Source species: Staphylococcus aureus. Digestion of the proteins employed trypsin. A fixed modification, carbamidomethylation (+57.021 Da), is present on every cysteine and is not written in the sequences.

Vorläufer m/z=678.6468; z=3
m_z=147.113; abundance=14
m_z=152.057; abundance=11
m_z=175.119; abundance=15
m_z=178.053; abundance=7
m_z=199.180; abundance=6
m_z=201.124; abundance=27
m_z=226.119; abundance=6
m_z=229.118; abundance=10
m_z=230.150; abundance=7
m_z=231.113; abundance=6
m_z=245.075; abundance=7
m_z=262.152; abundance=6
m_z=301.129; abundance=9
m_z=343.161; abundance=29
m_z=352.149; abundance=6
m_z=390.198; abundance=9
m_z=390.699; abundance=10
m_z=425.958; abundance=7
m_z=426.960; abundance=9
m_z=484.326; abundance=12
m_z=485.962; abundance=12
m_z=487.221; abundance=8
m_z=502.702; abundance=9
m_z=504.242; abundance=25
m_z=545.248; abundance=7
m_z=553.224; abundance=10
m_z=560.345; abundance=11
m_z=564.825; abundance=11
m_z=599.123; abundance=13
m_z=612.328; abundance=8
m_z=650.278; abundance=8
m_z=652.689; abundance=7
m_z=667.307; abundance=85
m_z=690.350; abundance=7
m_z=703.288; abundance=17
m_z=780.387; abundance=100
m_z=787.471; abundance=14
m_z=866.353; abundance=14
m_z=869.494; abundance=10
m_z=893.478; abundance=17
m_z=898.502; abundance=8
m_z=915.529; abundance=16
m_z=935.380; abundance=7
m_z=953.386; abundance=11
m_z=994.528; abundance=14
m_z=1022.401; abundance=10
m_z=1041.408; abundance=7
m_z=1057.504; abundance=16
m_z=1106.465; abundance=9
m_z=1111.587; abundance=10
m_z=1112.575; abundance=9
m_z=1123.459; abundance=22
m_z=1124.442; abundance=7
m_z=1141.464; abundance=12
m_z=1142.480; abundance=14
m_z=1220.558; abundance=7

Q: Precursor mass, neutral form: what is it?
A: 2032.919 Da, where the mass equals 3 times (m/z − 1.00728).

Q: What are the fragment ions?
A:
147.113,y1
390.198,y3
504.242,y4
667.307,y5
780.387,y6
390.699,y6++
893.478,y7
994.528,y8
230.150,b2
703.288,b6
352.149,b6++
866.353,b7
953.386,b8
1141.464,b10
487.221,y4-NH3
650.278,y5-NH3
935.380,b8-H2O
1022.401,b9-H2O
1123.459,b10-H2O
1124.442,b10-NH3
245.075,int(DE)

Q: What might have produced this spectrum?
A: {"TKNDEDYSSTILYNNEK": "99%"}

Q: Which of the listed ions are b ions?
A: b2, b6, b7, b8 and b10.